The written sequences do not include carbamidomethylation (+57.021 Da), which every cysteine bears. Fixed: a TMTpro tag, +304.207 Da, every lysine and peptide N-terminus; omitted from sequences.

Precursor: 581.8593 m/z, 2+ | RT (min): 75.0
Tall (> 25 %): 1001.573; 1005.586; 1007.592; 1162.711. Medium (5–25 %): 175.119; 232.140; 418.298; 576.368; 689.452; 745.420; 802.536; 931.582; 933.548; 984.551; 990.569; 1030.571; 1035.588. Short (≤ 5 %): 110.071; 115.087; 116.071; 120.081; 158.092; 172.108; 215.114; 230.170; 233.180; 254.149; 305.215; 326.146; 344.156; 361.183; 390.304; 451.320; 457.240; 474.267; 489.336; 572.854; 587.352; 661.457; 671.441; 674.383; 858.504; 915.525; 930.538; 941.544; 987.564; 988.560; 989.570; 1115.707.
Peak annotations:
y1-NH3	158.092
y1	175.119
y2-NH3	215.114
y2	232.140
tag ion	305.215
y3-NH3	344.156
y3	361.183
a1	390.304
b1	418.298
y4-NH3	457.240
y4	474.267
b2	489.336
prec-H2O++	572.854
b3	576.368
y5	587.352
a4	661.457
b4-H2O	671.441
y6	674.383
b4	689.452
y7	745.420
b5	802.536
b6	931.582
prec	1162.711
Best hit: LASLLEGR, near certain
Mods: only the fixed ones; Molecular formula: C45[13C]7H92N12[15N]2O15; Calculated monoisotopic mass: 1161.7042 Da; Precursor error: -0.1 ppm; Matched intensity: 42%; Residues the ladder does not order: none

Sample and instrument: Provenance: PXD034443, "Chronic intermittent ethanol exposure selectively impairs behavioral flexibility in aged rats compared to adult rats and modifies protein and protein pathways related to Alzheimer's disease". The biological source of the sample is Rattus norvegicus. Conditions of this sample: material: hippocampus; time: young adult (8 weeks old at start); tmt mix: ethanol gavage and water gavage rats; fraction: 13. Protease used: trypsin. Instrument | Q Exactive HF.